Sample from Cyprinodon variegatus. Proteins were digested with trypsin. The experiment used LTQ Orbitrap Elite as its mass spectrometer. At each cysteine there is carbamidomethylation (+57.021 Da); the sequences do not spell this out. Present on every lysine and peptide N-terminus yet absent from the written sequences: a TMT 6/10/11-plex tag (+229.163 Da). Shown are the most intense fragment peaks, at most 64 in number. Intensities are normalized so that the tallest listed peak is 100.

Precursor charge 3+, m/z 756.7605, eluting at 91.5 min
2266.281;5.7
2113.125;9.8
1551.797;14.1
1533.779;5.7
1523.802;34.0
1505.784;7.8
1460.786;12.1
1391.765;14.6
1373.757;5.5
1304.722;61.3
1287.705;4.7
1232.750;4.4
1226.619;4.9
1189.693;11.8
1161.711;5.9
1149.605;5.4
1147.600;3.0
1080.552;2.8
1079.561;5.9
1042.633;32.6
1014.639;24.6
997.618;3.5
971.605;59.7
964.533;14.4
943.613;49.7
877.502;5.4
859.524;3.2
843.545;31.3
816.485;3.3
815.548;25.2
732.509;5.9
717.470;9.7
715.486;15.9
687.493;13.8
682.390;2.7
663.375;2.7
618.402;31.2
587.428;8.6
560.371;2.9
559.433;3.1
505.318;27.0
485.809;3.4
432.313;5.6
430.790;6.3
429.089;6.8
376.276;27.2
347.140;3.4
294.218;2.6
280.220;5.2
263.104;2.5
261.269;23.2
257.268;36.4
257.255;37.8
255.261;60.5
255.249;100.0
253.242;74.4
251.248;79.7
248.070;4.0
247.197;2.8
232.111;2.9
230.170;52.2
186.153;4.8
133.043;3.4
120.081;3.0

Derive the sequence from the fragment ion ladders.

A neutral mass of 2267.260 Da follows from the precursor at m/z 756.7605 with charge 3+.

Starting from water plus a proton (19.018), the y series reads from the C-terminus:
y1 376.276: +357.258 = K(+229.16)
y2 505.318: +129.042 = E
y3 618.402: +113.084 = L/I
y4 717.470: +99.068 = V
y5 877.502: +160.032 = C(+57.02)
y6 964.533: +87.031 = S
y7 1079.561: +115.028 = D
y8 1226.619: +147.058 = F
The gap from the last y ion to the whole peptide (MH+) is 1041.65, which corresponds to a stretch that the mass alone does not identify

b fragments, read from the N-terminus, starting with one proton (1.007):
b1 587.428: +586.421 = K(+229.16) with the terminal +229.16
b2 715.486: +128.058 = Q
b3 843.545: +128.059 = Q
b4 971.605: +128.060 = Q
b5 1042.633: +71.028 = A
b? 1391.765: +349.132 = a gap that may be W + Y (this step gives no order)
b? 1551.797: +160.032 = C(+57.02)

KQQQAFDSCVLEK matches; calculated mass 2267.255 Da. The mass differences alone cannot distinguish L from I.

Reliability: high
Peak identities:
971.605: b4
230.170: intact tag
943.613: a4
1523.802: a9
1042.633: b5
843.545: b3
618.402: y3
376.276: y1
505.318: y2
815.548: a3
1014.639: a5
715.486: b2
1391.765: b8
964.533: y6
1551.797: b9
687.493: a2
717.470: y4
587.428: b1
1079.561: y7
1533.779: b9-H2O
1373.757: b8-H2O
877.502: y5
1226.619: y8
1287.705: b7-NH3
133.043: immonium C(cam)
347.140: SCV internal
559.433: a1
120.081: immonium F
294.218: b1 2+